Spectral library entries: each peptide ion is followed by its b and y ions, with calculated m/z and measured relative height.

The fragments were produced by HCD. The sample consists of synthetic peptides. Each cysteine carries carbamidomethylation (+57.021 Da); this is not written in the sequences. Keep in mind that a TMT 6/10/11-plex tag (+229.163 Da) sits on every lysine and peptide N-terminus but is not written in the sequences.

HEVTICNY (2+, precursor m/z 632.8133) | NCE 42
496.2717[100] (b2); 595.3401[61] (b3); 696.3878[61] (b4); 367.2291[47] (b1); 348.6975[9] (b4^2);
809.4719[8] (b5); 182.0812[7] (y1); 296.1241[3] (y2); 456.1548[1] (y3)

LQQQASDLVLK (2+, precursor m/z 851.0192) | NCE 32
376.2757[100] (y1); 1000.5261[91] (b7); 489.3598[80] (y2); 701.5123[75] (y4); 343.2543[66] (b1);
471.3128[57] (b2); 1212.6786[50] (b9); 727.4300[45] (b4); 1113.6101[41] (b8); 599.3714[40] (b3);
903.5712[37] (y6); 974.6083[36] (y7); 798.4671[32] (b5); 588.4282[31] (y3); 1325.7626[27] (b10);
1358.7841[21] (y10); 1102.6670[20] (y8); 1230.7255[18] (y9); 816.5392[17] (y5); 885.4991[14] (b6);
679.8957[1] (y10^2)

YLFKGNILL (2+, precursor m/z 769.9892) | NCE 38
591.3578[100] (b6^2); 647.8998[55] (b7^2); 704.4418[36] (b8^2); 393.2336[22] (b1); 506.3176[17] (b2);
653.3860[10] (b3); 1033.6608[9] (y7); 1146.7448[9] (y8); 505.8256[8] (b4^2); 534.3363[8] (b5^2);
886.5923[5] (y6); 245.1860[2] (y2)

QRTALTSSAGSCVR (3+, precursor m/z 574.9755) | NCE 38
175.1190[100] (y1); 823.3727[84] (y8); 578.2715[82] (y5); 736.3406[67] (y7); 649.3086[62] (y6);
645.3542[56] (b11^2); 601.8382[53] (b10^2); 924.4203[53] (y9); 725.3695[51] (b12^2); 537.8089[50] (b8^2);
573.3275[40] (b9^2); 494.2929[28] (b7^2); 450.7769[27] (b6^2); 257.6686[24] (b2^2); 774.9037[23] (b13^2);
400.2530[21] (b5^2); 343.7110[18] (b4^2); 521.2501[17] (y4); 1108.5415[14] (y11); 434.2180[11] (y3);
686.4147[11] (b4); 1209.5892[11] (y12); 308.1924[10] (b3^2); 368.6740[10] (y7^2); 1037.5044[9] (y10);
274.1874[8] (y2)

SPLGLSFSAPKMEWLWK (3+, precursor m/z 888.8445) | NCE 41
317.2022[100] (b1); 376.2757[74] (y1); 562.3550[70] (y2); 584.3605[46] (b4); 697.4446[30] (b5);
675.4391[28] (y3); 788.4597[27] (y8^2); 527.3391[22] (b3); 784.4766[22] (b6); 902.5076[21] (b13^2);
861.5184[20] (y4); 1018.5771[19] (b8); 990.5610[14] (y5); 772.4661[12] (b11^2); 931.5450[11] (b7);
823.9783[10] (y9^2); 1089.6141[9] (b9); 837.9863[6] (b12^2); 867.4943[5] (y10^2); 1121.6016[5] (y6)